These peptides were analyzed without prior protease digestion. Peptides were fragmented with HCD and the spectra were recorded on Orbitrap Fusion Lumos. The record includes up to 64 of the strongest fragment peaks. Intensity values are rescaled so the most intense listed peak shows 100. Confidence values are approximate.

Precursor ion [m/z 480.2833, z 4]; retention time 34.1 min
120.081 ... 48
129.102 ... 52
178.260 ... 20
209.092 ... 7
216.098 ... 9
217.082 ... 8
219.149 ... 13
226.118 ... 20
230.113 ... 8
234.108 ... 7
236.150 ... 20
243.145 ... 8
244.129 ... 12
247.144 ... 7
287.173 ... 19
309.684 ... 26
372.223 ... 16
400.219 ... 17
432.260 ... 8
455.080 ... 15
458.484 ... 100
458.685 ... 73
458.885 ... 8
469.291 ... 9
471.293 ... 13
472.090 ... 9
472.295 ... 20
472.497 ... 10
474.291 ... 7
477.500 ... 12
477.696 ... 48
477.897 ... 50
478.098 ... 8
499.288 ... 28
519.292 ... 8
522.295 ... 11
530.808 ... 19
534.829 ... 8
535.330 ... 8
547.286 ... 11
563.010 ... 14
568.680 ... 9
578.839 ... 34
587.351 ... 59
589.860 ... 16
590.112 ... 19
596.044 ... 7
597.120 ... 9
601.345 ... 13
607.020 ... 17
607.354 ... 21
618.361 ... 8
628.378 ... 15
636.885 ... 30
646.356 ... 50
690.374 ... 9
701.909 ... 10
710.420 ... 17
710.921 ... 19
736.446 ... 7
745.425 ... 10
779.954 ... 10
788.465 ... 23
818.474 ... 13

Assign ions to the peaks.
y2 +QS	234.11
y6	690.37
y7 +K	818.47
y9^2 +NK	530.81
y10^2 +L	587.35
y11^2 +V	636.89
y12^2 +F	710.42
y14^2 +GV	788.47
y15^3 +K	568.68
y16^3 +D	607.02
b4	400.22
b5 +V	499.29
b6 +F	646.36
b7 +V	745.43
y2-H2O	216.10
y2-NH3	217.08
y9-NH3^2	522.30
y10-NH3^2	578.84
y11-NH3^2	628.38
y12-NH3^2	701.91
y14-NH3^2	779.95
a4	372.22
a5	471.29
a6	618.36
internal KGVF	432.26
immonium F	120.08
y16^3+i	607.35
y12^2+i	710.92

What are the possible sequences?
VDKGVFVLNKKNKLTQS (99%)

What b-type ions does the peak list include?
b4, b5, b6 and b7.

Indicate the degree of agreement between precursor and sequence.
Referenced to the computed m/z of 480.2835, the error is -0.3 ppm.

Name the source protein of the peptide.
Complement C3 (C3, P01024), residues 598 to 614.